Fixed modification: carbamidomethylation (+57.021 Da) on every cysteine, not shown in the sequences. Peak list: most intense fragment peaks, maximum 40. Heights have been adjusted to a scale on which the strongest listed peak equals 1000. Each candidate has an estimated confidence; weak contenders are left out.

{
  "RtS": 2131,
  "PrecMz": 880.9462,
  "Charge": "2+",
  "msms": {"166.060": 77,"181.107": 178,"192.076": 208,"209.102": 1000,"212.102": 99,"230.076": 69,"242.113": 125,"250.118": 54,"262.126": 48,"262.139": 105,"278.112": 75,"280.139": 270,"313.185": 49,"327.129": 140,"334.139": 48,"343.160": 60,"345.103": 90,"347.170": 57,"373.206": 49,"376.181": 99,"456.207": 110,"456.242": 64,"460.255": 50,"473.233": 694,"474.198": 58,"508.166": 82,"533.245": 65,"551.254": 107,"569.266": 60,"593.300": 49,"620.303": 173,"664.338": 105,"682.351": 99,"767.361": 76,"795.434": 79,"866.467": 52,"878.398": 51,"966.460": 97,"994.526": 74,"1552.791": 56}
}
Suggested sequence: AHASTTIIAQFFPNDK (confident, 99%)
Modified residues: none | Elemental formula: C80H121N21O24 | Calculated monoisotopic mass: 1759.8893 Da | Matched intensity: 80% | Bond coverage: 11 of 15 | Protein match: Phosphoglycerate kinase (pgk, A1E5U7) | Location: 150-165 | Measured neutral mass: 1759.878 Da | Order not shown by the fragments: A1-H2, S4-T6, D15-K16
Fragment assignments:
y2	262.139
y3	376.181
y4	473.233
y5	620.303
y6	767.361
y8	966.460
y14	1552.791
b2	209.102
b3	280.139
b6	569.266
b7	682.351
b8	795.434
b9	866.467
b10	994.526
y4-NH3	456.207
y7-NH3	878.398
b3-H2O	262.126
b6-H2O	551.254
b7-H2O	664.338
a2	181.107
PN internal	212.102
ND internal	230.076
IAQ internal	313.185
PND internal	327.129
AQF internal	347.170
IAQF internal	460.255
FPND internal	474.198

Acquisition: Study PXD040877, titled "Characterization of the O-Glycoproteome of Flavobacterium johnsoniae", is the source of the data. The sample is from Flavobacterium johnsoniae UW101. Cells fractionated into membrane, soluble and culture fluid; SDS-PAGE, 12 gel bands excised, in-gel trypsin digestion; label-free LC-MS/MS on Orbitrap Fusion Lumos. Sample details: strain: UW101; material: soluble fraction; extract: SDS-PAGE gel bands, trypsin digest. The protein sample was treated with trypsin for digestion. Source instrument: Orbitrap Fusion Lumos.